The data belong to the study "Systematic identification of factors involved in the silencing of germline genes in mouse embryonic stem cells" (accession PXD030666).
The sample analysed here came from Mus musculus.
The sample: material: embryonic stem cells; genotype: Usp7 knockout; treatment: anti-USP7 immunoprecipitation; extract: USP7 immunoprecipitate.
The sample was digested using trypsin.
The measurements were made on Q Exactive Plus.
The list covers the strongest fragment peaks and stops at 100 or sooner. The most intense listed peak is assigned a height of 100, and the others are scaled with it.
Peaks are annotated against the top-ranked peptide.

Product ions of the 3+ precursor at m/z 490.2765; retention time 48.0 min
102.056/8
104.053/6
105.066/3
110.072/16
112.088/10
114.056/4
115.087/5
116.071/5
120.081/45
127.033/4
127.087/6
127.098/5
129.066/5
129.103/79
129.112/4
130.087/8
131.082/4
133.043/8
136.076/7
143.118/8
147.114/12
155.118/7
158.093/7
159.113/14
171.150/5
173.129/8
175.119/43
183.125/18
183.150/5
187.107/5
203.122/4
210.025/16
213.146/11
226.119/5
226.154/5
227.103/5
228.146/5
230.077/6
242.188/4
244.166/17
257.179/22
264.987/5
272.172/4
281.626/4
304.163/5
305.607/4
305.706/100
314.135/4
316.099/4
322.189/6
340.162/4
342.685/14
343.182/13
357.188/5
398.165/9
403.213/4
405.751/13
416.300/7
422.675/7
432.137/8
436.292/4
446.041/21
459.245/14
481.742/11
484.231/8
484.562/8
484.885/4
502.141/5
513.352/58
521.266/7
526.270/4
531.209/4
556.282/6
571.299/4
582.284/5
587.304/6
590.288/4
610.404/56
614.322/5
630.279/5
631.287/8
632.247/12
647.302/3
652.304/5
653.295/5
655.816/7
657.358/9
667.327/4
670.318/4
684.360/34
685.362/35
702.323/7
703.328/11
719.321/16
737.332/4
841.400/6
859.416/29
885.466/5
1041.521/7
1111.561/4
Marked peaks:
imm R-NH3 112.088
imm R 129.112
y1-NH3 158.093
y1 175.119
internal GGD 230.077
b2 242.188
y4²⁺ 257.179
y5²⁺ 305.706
y3 416.300
internal PPLK 436.292
y4 513.352
y10²⁺ 521.266
y5 610.404
y12²⁺ 614.322
b7 657.358
b9-H2O 841.400
b9 859.416
Possible peptides:
#1 KLSVGGDSDPPLKR | secure
Modifications: none | Precursor mass error: +2.1 ppm | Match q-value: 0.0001 | From protein: Zinc finger CCCH domain-containing protein 11A (Zc3h11a, Q6NZF1) | Organism: Mus musculus | Order taken from the database: K1-L2, S3-V4, G5-D7, S8-D9, L12-K13